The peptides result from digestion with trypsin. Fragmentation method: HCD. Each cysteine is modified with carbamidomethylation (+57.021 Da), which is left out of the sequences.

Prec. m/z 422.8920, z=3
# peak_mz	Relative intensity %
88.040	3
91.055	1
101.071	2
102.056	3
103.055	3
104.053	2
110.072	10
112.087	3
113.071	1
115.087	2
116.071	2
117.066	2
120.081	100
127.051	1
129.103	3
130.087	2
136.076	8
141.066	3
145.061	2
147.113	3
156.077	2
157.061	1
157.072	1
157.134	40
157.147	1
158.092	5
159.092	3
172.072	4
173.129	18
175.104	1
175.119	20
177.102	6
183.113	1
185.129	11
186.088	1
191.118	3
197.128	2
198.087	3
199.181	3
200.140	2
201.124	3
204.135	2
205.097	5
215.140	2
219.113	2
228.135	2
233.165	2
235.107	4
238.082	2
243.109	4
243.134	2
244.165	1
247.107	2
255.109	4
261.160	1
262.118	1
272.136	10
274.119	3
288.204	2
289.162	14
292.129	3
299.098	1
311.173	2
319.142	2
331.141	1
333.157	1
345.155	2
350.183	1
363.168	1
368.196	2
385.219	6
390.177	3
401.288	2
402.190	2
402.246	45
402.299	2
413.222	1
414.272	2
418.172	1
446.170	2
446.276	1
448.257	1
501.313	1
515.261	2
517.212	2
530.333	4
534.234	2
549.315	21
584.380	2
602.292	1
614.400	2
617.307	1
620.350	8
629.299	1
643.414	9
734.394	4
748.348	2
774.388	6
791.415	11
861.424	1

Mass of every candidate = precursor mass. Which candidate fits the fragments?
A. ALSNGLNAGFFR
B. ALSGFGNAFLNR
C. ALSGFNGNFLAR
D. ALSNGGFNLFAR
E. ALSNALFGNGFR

Answer: B
The number of matched b and y ions is 2 for A, 8 for B, 4 for C, 3 for D and 2 for E.

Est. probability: 99%
Fragment annotation: R-NH3 immonium at 112.087, internal-SG-CO at 117.066, F immonium at 120.081, internal-SG-H2O at 127.051, internal-SG at 145.061, a2 at 157.134, y1-NH3 at 158.092, internal-GN at 172.072, internal-LS-CO at 173.129, y1 at 175.119, internal-GF-CO at 177.102, internal-LS-H2O at 183.113, b2 at 185.129, internal-NA at 186.088, internal-AF-CO at 191.118, internal-LN-CO at 200.140, internal-LS at 201.124, internal-GF at 205.097, internal-AF at 219.113, internal-LN at 228.135, internal-FL-CO at 233.165, internal-GNA at 243.109, a3 at 244.165, internal-FL at 261.160, internal-GFG at 262.118, y2-NH3 at 272.136, internal-SGF-H2O at 274.119, y2 at 289.162, internal-SGF at 292.129, b4-H2O at 311.173, internal-FGN at 319.142, internal-NAF at 333.157, y3-NH3 at 385.219, internal-FGNA at 390.177, y3 at 402.246, b6-H2O at 515.261, y4 at 549.315, y5 at 620.350, b7-H2O at 629.299, y6 at 734.394, y7-NH3 at 774.388, y7 at 791.415